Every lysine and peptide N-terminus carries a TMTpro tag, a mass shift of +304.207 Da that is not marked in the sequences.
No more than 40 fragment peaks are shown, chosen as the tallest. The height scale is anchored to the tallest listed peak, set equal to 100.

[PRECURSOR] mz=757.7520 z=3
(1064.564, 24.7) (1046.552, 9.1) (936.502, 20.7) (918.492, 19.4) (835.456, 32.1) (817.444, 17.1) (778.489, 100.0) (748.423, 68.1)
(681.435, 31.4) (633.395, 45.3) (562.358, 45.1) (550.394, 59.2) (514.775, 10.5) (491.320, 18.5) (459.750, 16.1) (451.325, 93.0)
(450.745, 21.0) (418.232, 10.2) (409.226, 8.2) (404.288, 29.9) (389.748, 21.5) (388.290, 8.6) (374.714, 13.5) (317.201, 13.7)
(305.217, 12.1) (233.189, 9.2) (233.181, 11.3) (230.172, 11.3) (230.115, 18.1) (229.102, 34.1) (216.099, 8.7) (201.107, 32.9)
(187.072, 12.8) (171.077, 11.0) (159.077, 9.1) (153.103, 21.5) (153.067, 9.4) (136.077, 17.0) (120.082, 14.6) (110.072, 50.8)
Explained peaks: 159.077 = int SA; 187.072 = int AD; 201.107 = int PM-CO; 216.099 = int GGT; 229.102 = int PM; 230.115 = int TQ; 305.217 = cleaved tag; 389.748 = y4++; 404.288 = b1; 451.325 = y1; 491.320 = b2; 550.394 = y2; 562.358 = b3; 633.395 = b4; 681.435 = y3; 748.423 = b5; 778.489 = y4; 817.444 = b6-H2O; 835.456 = b6; 918.492 = b7-H2O; 936.502 = b7; 1046.552 = b8-H2O; 1064.564 = b8
Best candidate: VSAADSTQVDGGTPMVK 99%
Elemental formula: C84[13C]14H165N21[15N]4O33S
Theoretical neutral mass: 2270.2073 Da
Share of listed intensity explained: 75%
Species: Mus musculus
Residues the ladder does not order: V9-T13

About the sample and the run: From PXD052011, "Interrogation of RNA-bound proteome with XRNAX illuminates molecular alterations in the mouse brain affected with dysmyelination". The sample comes from Mus musculus. Protein digestion was performed with trypsin. Spectra were acquired by HCD fragmentation; the instrument was Q Exactive HF-X.